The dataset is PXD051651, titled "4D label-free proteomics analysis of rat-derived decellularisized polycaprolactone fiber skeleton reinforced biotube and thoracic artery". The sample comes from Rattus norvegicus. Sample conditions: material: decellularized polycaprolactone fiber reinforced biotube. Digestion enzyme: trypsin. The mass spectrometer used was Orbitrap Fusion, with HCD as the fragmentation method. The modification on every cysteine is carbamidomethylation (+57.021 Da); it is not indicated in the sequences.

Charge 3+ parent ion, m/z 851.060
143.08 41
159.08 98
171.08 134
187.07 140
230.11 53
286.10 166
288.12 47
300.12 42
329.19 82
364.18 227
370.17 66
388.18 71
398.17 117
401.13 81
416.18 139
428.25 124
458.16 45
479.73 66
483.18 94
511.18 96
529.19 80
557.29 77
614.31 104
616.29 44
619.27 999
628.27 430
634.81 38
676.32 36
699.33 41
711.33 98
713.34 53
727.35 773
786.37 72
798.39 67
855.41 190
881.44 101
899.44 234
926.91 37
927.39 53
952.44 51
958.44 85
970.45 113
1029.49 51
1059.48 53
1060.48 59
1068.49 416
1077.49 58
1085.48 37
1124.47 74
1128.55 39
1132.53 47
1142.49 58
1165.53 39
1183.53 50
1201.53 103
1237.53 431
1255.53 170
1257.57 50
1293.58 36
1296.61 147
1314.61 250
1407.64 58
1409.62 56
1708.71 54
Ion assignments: no ion series assigned
Suggested sequence: no confident match
Observed mass: 2550.158 Da